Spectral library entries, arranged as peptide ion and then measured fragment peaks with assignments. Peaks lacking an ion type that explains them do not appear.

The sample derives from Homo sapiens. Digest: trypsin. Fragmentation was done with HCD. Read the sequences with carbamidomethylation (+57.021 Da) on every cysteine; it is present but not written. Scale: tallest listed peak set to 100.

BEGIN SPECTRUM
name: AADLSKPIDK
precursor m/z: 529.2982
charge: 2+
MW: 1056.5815
115.087, 50 [a(2)]
129.102, 38 [y(1)-18]
130.086, 15 [y(1)-17]
143.081, 52 [b(2)]
147.113, 27 [y(1)]
198.123, 3 [int. SK-18]
201.123, 24 [int. LS]
216.133, 15 [int. SK]
229.118, 4 [int. DL]
258.108, 98 [b(3)]
262.139, 28 [y(2)]
326.169, 12 [int. PID]
343.197, 17 [a(4)]
371.191, 10 [b(4)]
400.747, 23 [y(7)^2]
449.749, 7 [y(8)-17^2]
454.269, 11 [y(4)-18]
458.265, 60 [y(8)^2]
472.276, 96 [y(4)]
493.778, 45 [y(9)^2]
520.290, 10 [precursor-18^2]
600.370, 31 [y(5)]
669.393, 9 [y(6)-18]
687.402, 100 [y(6)]
800.486, 34 [y(7)]
897.502, 7 [y(8)-18]
898.502, 8 [y(8)-18 iso1]
911.477, 9 [b(9)]
915.514, 70 [y(8)]
986.558, 6 [y(9)]
END SPECTRUM
Conf.: near certain